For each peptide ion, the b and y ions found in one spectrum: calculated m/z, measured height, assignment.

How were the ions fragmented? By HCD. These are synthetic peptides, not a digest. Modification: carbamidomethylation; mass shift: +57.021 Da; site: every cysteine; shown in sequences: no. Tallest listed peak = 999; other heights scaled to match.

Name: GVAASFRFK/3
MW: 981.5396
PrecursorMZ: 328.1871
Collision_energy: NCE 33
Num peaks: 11
147.113 90 y1+
157.097 160 b2+
294.181 110 y2+
299.179 40 y4++
342.695 190 y5++
378.214 110 y6++
413.732 20 y7++
450.282 160 y3+
597.351 330 y4+
684.383 999 y5+
755.420 270 y6+

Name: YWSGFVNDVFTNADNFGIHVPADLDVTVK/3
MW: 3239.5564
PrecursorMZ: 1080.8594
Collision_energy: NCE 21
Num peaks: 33
347.229 41 y3+
350.150 897 b2+
437.182 265 b3+
446.297 61 y4+
494.203 82 b4+
561.324 41 y5+
597.330 61 y11++
641.272 265 b5+
674.408 61 y6+
682.383 122 y13++
740.340 469 b6+
755.917 61 y14++
812.938 204 y15++
854.383 61 b7+
870.452 61 y16++
905.970 122 y17++
957.525 550 y9+
969.410 163 b8+
1013.516 550 y19++
1056.594 102 y10+
1068.479 245 b9+
1087.050 999 y20++
1092.992 41 b19++
1136.584 347 y21++
1142.526 143 b20++
1193.652 61 y11+
1194.098 347 y22++
1215.547 122 b10+
1251.119 938 y23++
1300.653 571 y24++
1374.187 204 y25++
1402.698 245 y26++
1446.214 816 y27++

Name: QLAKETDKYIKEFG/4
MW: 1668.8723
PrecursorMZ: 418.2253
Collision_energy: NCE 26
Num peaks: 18
223.108 321 y2+
313.187 36 b3+
352.150 71 y3+
378.700 178 y6++
442.747 250 y7++
453.238 392 y11+++
476.917 999 y12+++
480.245 749 y4+
483.265 71 b12+++
500.261 214 y8++
514.612 250 y13+++
550.785 428 y9++
593.329 464 y5+
595.824 36 b10++
615.306 321 y10++
679.354 107 y11++
714.872 71 y12++
756.393 214 y6+

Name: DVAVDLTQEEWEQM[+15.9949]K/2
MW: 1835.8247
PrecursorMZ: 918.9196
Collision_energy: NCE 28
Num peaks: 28
147.113 40 y1+
215.103 360 b2+
286.140 999 b3+
294.148 120 y2+
385.208 170 b4+
422.207 120 y3+
500.235 130 b5+
551.249 190 y4+
612.764 30 y9++
613.319 120 b6+
669.306 20 y10++
714.367 80 b7+
726.819 10 y11++
737.329 200 y5+
776.353 30 y12++
811.872 20 y13++
842.425 20 b8+
866.371 170 y6+
971.468 40 b9+
995.414 210 y7+
1100.511 40 b10+
1123.472 190 y8+
1224.520 350 y9+
1286.590 20 b11+
1337.604 100 y10+
1452.631 280 y11+
1551.700 30 y12+
1622.737 20 y13+

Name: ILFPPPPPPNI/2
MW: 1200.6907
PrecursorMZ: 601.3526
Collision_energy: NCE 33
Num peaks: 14
132.102 200 y1+
227.175 999 b2+
246.145 50 y2+
343.198 210 y3+
374.244 100 b3+
440.250 559 y4+
537.303 430 y5+
568.349 130 b5+
634.356 749 y6+
665.402 150 b6+
731.409 220 y7+
762.455 70 b7+
828.461 150 y8+
956.560 60 b9+

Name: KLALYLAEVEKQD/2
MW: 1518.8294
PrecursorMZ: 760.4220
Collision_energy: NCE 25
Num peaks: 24
134.045 53 y1+
242.186 231 b2+
262.103 620 y2+
313.223 147 b3+
390.198 526 y3+
426.307 284 b4+
519.241 221 y4+
589.371 326 b5+
618.309 200 y5+
639.832 126 y11++
693.903 999 b12++
702.455 347 b6+
747.352 252 y6+
773.492 231 b7+
818.389 389 y7+
902.535 294 b8+
931.473 294 y8+
1001.603 389 b9+
1094.536 347 y9+
1130.646 505 b10+
1207.620 116 y10+
1258.741 484 b11+
1278.658 252 y11+
1391.742 95 y12+

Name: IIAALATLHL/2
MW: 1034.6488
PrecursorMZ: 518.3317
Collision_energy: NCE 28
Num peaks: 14
227.175 370 b2+
269.161 190 y2+
298.213 140 b3+
334.211 10 y6++
369.250 90 b4+
382.245 50 y3+
461.790 10 y9++
482.334 10 b5+
483.293 70 y4+
554.330 170 y5+
667.414 170 y6+
738.451 180 y7+
809.488 999 y8+
922.572 70 y9+

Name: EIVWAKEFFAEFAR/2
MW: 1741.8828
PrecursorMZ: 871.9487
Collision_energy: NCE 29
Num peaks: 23
175.119 120 y1+
243.134 679 b2+
246.156 40 y2+
342.202 559 b3+
393.224 200 y3+
522.267 80 y4+
528.282 280 b4+
572.793 200 y9++
593.304 200 y5+
599.319 240 b5+
608.311 160 y10++
701.351 999 y11++
740.373 280 y6+
750.885 839 y12++
807.427 160 y13++
856.456 160 b7+
887.441 559 y7+
1003.525 80 b8+
1016.484 839 y8+
1144.579 839 y9+
1215.616 799 y10+
1401.695 480 y11+
1500.763 120 y12+

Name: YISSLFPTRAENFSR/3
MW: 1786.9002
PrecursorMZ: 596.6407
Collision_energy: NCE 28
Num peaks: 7
277.155 70 b2+
539.275 60 y9++
612.810 100 y10++
669.352 50 y11++
712.868 80 y12++
756.384 999 y13++
812.926 50 y14++

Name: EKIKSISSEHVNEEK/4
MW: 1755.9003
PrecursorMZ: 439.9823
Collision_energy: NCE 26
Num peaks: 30
147.113 110 y1+
258.145 120 b2+
276.155 190 y2+
309.658 80 y5++
353.496 30 y9+++
371.229 30 b3+
378.188 90 y6++
380.540 20 b10+++
391.191 10 y10+++
405.198 20 y3+
442.709 50 y7++
451.577 20 b12+++
462.900 110 y12+++
486.225 170 y8++
494.591 50 b13+++
499.324 40 b4+
500.595 150 y13+++
519.241 260 y4+
529.741 999 y9++
537.606 40 b14+++
543.293 60 y14+++
570.306 40 b10++
586.283 110 y10++
618.309 170 y5+
629.799 220 y11++
676.862 30 b12++
693.847 60 y12++
741.383 20 b13++
755.368 70 y6+
1058.475 30 y9+

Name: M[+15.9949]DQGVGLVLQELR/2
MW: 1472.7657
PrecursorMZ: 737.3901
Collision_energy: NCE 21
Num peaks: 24
175.119 80 y1+
263.070 120 b2+
288.203 110 y2+
391.128 240 b3+
417.246 130 y3+
448.150 110 b4+
545.304 220 y4+
547.218 410 b5+
604.240 40 b6+
606.359 130 y11++
658.388 460 y5+
717.324 110 b7+
757.457 340 y6+
816.392 160 b8+
870.541 120 y7+
927.562 999 y8+
929.476 130 b9+
1026.631 100 y9+
1057.535 50 b10+
1083.652 340 y10+
1186.577 40 b11+
1211.711 60 y11+
1299.661 60 b12+
1326.738 20 y12+

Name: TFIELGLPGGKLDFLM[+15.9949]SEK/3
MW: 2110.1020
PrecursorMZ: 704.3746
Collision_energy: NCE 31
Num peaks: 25
147.113 44 y1+
249.123 647 b2+
276.155 11 y2+
362.207 110 b3+
363.187 55 y3+
491.250 99 b4+
510.223 33 y4+
592.305 11 y10++
604.334 11 b5+
620.816 22 y11++
623.307 22 y5+
661.356 22 b6+
669.342 999 y12++
725.884 88 y13++
754.395 285 y14++
770.375 66 y6+
810.937 307 y15++
875.458 285 y16++
885.402 55 y7+
932.000 340 y17++
998.486 66 y8+
1005.534 22 y18++
1183.603 11 y10+
1240.624 33 y11+
1337.677 274 y12+

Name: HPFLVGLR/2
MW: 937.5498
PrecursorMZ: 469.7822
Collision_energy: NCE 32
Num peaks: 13
175.119 240 y1+
235.119 779 b2+
288.203 10 y2+
345.224 140 y3+
382.187 20 b3+
401.253 599 y7++
444.293 260 y4+
495.271 10 b4+
557.377 599 y5+
651.361 10 b6+
704.445 589 y6+
764.445 20 b7+
801.498 999 y7+

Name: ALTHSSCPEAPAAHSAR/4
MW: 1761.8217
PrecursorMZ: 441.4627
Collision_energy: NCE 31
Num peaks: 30
175.119 50 y1+
185.128 130 b2+
235.627 100 y4++
237.130 10 y7+++
246.156 20 y2+
271.146 70 y5++
299.153 30 b6++
306.664 70 y6++
333.188 190 y3+
336.174 450 y10+++
355.191 999 y7++
390.709 440 y8++
423.235 50 b4+
455.230 70 y9++
470.247 260 y4+
493.225 20 y14+++
503.757 380 y10++
510.267 80 b5+
526.907 30 y15+++
541.284 280 y5+
583.772 40 y11++
597.299 120 b6+
612.321 300 y6+
670.804 20 y13++
709.374 849 y7+
757.330 170 b7+
780.411 310 y8+
909.454 110 y9+
983.425 30 b9+
1006.506 30 y10+